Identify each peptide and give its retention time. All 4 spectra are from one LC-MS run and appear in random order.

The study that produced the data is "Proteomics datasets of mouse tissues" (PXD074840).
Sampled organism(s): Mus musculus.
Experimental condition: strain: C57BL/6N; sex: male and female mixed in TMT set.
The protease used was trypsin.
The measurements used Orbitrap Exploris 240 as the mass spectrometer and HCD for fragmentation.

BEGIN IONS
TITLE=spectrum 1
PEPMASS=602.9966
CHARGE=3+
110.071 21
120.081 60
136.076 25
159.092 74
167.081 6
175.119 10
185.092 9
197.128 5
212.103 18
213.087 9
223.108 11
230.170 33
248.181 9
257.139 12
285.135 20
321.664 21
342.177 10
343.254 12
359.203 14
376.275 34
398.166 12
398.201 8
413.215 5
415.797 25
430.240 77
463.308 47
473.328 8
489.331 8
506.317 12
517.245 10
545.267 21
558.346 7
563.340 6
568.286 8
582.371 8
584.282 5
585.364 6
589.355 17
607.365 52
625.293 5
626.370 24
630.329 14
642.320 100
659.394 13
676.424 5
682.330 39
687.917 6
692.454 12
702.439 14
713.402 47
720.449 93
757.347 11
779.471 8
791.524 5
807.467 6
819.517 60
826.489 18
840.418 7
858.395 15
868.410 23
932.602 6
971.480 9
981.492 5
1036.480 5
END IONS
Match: HFPSVNWLISYSK[TMT6plex]
ID confidence: almost certain
Other contenders: -
Fragment assignments:
110.071	immonium H
120.081	immonium F
136.076	immonium Y
159.092	immonium W
230.170	tag ion
257.139	a2
285.135	b2
376.275	y1
398.201	int(PSVN)
463.308	y2
568.286	b5
584.282	int(PSVNW)
626.370	y3
682.330	b6
713.402	y4
826.489	y5
840.418	a7
868.410	b7
981.492	b8
Eluted at 62.6 min

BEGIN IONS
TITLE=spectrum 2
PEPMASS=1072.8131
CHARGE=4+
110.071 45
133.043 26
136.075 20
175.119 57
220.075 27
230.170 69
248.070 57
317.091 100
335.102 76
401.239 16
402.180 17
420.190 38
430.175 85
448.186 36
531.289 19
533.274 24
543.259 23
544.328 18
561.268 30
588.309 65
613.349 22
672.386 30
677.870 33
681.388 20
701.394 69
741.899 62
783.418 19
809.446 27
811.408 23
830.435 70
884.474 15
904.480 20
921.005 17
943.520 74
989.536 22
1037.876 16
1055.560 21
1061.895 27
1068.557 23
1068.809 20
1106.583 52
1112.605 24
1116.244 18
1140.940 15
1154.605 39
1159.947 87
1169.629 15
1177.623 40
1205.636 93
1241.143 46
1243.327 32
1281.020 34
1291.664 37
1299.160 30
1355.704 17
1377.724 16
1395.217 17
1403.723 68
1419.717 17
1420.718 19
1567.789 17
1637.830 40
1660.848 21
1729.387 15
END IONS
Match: C[Carbamidomethyl]SSILLHGK[TMT6plex]EQPLDEELK[TMT6plex]DAFQNAYLELGGLGER
ID confidence: almost certain
Other contenders: -
Fragment assignments:
110.071	immonium H
133.043	a1
136.075	immonium Y
175.119	y1
220.075	a2
230.170	tag ion
248.070	b2
317.091	b3-H2O
335.102	b3
401.239	int(SSIL)
420.190	a4
430.175	b4-H2O
448.186	b4
531.289	y5
533.274	a5
543.259	b5-H2O
544.328	int(GK[TMT6plex]E)
561.268	b5
588.309	y6
613.349	b9 2+
672.386	int(GK[TMT6plex]EQ)
677.870	b10 2+
681.388	int(HGK[TMT6plex]E)
701.394	y7
741.899	b11 2+
783.418	a7
811.408	b7
830.435	y8
884.474	b19 3+
904.480	b14 2+
943.520	y9
1037.876	b23 3+
1055.560	y17 2+
1068.557	precursor-NH3 4+
1068.809	precursor-NH3 4+ 13C
1106.583	y10
1140.940	y26 3+
1159.947	y27 3+
1177.623	y11
1205.636	y28 3+
1241.143	y20 2+
1243.327	y29 3+
1281.020	y30 3+
1291.664	y12
1395.217	y23-NH3 2+
1403.723	y23 2+
1419.717	y13
1420.718	y13 13C
1637.830	y15
Eluted at 79.3 min

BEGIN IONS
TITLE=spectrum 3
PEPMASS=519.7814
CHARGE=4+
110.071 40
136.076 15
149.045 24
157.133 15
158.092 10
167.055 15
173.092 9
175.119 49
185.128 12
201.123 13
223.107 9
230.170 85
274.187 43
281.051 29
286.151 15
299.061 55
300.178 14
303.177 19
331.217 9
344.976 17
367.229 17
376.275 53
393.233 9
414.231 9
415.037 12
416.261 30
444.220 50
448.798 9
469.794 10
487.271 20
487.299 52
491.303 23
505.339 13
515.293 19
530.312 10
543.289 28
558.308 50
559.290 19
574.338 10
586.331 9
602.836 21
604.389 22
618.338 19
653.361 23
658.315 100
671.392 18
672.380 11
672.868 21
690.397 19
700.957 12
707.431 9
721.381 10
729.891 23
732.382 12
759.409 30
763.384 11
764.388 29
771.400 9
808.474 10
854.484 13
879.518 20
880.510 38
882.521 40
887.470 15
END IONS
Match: RETGVDLTK[TMT6plex]DNMALQR
ID confidence: almost certain
Other contenders: -
Fragment assignments:
158.092	y1-NH3
175.119	y1
230.170	tag ion
286.151	b2
303.177	y2
416.261	y3
444.220	b4
487.299	y4
515.293	a5
543.289	b5
574.338	int(TK[TMT6plex]D)
602.836	y8 2+
618.338	y5
653.361	y9 2+
658.315	b6
672.868	b10 2+
721.381	b11-NH3 2+
729.891	b11 2+
732.382	y6
771.400	b7
887.470	b14 2+
Eluted at 35.1 min

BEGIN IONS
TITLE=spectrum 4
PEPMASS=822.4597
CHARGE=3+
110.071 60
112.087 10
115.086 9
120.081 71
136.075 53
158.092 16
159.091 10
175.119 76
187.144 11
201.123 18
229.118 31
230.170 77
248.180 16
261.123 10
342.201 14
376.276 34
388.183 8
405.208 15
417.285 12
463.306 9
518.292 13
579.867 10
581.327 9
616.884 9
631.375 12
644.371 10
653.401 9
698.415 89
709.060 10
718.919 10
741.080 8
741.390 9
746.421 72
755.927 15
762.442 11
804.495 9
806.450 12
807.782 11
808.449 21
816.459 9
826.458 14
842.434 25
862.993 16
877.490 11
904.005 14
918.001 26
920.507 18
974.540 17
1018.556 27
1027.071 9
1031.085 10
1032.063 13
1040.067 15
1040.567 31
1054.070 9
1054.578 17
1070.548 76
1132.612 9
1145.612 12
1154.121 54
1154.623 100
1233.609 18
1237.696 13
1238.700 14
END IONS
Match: LDLAGRDLTDYLMK[TMT6plex]ILTER
ID confidence: almost certain
Other contenders: -
Fragment assignments:
112.087	immonium R-NH3
136.075	immonium Y
158.092	y1-NH3
175.119	y1
201.123	a2
229.118	b2
230.170	tag ion
342.201	b3
388.183	y3-NH3
405.208	y3
518.292	y4
616.884	y8 2+
631.375	y5
698.415	y9 2+
741.390	b7
746.421	y17 3+
755.927	y10 2+
806.450	y11 2+
816.459	precursor-H2O 3+
862.993	y12 2+
918.001	b14 2+
920.507	y13 2+
974.540	b15 2+
1018.556	y15-NH3 2+
1027.071	y15 2+
1031.085	b16 2+
1054.070	y16-NH3 2+
1054.578	y16-NH3 2+ 13C
1070.548	b10
1233.609	b11
Eluted at 84.6 min